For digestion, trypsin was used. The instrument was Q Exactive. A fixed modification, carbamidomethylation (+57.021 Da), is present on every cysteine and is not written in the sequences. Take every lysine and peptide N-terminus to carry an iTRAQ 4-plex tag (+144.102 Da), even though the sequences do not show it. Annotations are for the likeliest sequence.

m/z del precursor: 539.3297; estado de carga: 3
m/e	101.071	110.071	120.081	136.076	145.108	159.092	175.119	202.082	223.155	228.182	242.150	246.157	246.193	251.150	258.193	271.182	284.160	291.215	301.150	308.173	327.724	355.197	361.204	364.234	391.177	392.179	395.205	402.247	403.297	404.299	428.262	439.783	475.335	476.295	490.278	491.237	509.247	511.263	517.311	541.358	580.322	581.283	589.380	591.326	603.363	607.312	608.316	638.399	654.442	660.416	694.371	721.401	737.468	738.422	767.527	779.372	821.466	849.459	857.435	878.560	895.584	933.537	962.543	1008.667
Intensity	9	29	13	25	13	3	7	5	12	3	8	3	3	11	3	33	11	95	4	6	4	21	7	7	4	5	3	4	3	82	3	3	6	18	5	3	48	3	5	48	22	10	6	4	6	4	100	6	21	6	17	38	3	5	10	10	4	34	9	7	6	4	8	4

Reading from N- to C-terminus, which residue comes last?
K (lysine).

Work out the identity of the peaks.
101.07,imm. Q
110.07,imm. H
136.08,imm. Y
145.11,whole tag
202.08,int(SN)
223.16,int(LH-28)
242.15,int(IQ)
251.15,int(LH)
271.18,y3(2+)
291.22,y1
301.15,int(SNV)
308.17,b1
327.72,y4(2+)
364.23,int(LLH)
395.21,b2
404.30,y2
439.78,y6-17(2+)
491.24,b3-18
509.25,b3
541.36,y3
580.32,a4
608.32,b4
654.44,y4
721.40,b5
767.53,y5
821.47,a6
849.46,b6
878.56,y6-17
895.58,y6
962.54,b7
1008.67,y7

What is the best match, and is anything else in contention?
YSNVIQLLHIK
Est. probability: 99%

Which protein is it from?
Inositol 1,4,5-trisphosphate-gated calcium channel ITPR2 (Itpr2, Q9Z329), residues 117 to 127.

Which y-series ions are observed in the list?
y1, y2, y3, y4, y5, y6 and y7.

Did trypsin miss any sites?
None were missed.